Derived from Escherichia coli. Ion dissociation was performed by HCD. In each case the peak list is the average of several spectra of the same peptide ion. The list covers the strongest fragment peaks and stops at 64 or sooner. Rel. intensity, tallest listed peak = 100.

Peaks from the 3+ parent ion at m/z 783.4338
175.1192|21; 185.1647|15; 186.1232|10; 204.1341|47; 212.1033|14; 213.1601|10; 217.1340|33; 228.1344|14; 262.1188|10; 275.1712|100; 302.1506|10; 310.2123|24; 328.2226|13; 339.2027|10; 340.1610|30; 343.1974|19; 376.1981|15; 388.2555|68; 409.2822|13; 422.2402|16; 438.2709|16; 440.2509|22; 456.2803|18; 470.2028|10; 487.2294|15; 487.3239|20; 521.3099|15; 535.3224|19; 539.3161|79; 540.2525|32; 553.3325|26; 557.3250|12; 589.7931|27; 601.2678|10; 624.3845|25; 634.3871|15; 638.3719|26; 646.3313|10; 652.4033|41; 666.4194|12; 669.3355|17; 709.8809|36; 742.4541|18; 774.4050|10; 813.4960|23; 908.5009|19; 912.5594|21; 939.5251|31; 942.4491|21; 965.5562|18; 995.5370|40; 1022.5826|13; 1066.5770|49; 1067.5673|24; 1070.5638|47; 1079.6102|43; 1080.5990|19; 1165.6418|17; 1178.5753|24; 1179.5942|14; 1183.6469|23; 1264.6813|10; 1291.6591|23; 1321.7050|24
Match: LAALRDEGIMLVASGNVVHNLR
Probability: 0.90
Modifications: none; Elemental formula: C101H174N32O30S; Monoisotopic mass: 2347.2794 Da; Share of listed intensity explained: 20%; Backbone bonds with an ion: 8 of 21; Protein's organism: Escherichia coli; Stretches of unproven order: L1-I9, G15-V17, V18-L21
Fragment ions:
175.1192|21 y1; 185.1647|15 ?; 186.1232|10 ?; 204.1341|47 ?; 212.1033|14 ?; 213.1601|10 ?; 217.1340|33 ?; 228.1344|14 ?; 262.1188|10 ?; 275.1712|100 ?; 302.1506|10 internal GIM; 310.2123|24 ?; 328.2226|13 ?; 339.2027|10 ?; 340.1610|30 ?; 343.1974|19 ?; 376.1981|15 ?; 388.2555|68 ?; 409.2822|13 ?; 422.2402|16 ?; 438.2709|16 ?; 440.2509|22 ?; 456.2803|18 ?; 470.2028|10 ?; 487.2294|15 ?; 487.3239|20 ?; 521.3099|15 ?; 535.3224|19 ?; 539.3161|79 ?; 540.2525|32 ?; 553.3325|26 ?; 557.3250|12 ?; 589.7931|27 ?; 601.2678|10 ?; 624.3845|25 ?; 634.3871|15 ?; 638.3719|26 y5; 646.3313|10 ?; 652.4033|41 ?; 666.4194|12 ?; 669.3355|17 ?; 709.8809|36 ?; 742.4541|18 ?; 774.4050|10 ?; 813.4960|23 ?; 908.5009|19 y8; 912.5594|21 ?; 939.5251|31 b9; 942.4491|21 ?; 965.5562|18 ?; 995.5370|40 y9; 1022.5826|13 ?; 1066.5770|49 y10; 1067.5673|24 y10 M+1; 1070.5638|47 b10; 1079.6102|43 ?; 1080.5990|19 ?; 1165.6418|17 y11; 1178.5753|24 ?; 1179.5942|14 ?; 1183.6469|23 b11; 1264.6813|10 ?; 1291.6591|23 ?; 1321.7050|24 ?